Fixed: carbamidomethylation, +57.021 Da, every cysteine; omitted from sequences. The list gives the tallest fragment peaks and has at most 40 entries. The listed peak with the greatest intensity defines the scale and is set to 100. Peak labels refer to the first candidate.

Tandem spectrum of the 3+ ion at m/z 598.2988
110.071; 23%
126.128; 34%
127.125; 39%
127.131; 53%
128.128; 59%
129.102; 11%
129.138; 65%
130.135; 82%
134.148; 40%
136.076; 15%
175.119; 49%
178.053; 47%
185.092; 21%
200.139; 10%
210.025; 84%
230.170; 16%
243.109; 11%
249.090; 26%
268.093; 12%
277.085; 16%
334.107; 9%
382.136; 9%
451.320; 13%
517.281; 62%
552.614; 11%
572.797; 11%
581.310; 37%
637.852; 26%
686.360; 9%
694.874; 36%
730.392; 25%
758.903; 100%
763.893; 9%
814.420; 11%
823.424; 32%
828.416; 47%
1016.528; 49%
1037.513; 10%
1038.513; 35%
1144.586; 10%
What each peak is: immonium Y at 136.076, y1 at 175.119, internal GAN at 243.109, a2 at 249.090, b2 at 277.085, b3 at 334.107, y8++ at 517.281, y9-NH3++ at 572.797, y9++ at 581.310, y10++ at 637.852, y11-NH3++ at 686.360, y11++ at 694.874, y12++ at 730.392, y13++ at 758.903, y14-H2O++ at 814.420, y14++ at 823.424, y8-NH3 at 1016.528, y9-NH3 at 1144.586
Interpretation: M[+15.9949]EGANIQPNRVTYQR - very high, 99%
Chemical formula: C74H121N25O25S
Explained intensity: 42%
Cleavages seen: 8 of 14
Source protein: Leucine-rich PPR motif-containing protein, mitochondrial (Lrpprc, Q6PB66)
Location: 187-201
Order not fixed by the main ion series: P8-Q14

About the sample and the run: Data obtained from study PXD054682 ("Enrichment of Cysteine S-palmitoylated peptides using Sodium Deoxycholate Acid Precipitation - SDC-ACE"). Organisms in this study: Acyrthosiphon pisum and Mus musculus. Conditions of this sample: material: tissue membrane protein fraction (pooled TMT mix of six tissues); tmt channels: kidney, heart, brain, liver, brown adipose tissue, white adipose tissue (2 replicates each), tissue mixture; extract: SDC-ACE enriched de-palmitoylated peptides; method: TMTpro labelling, high pH RP fractionation, Orbitrap Exploris 480, HCD; fraction: high pH fraction 03. The peptides come from proteins digested with trypsin. Fragmentation was carried out by HCD.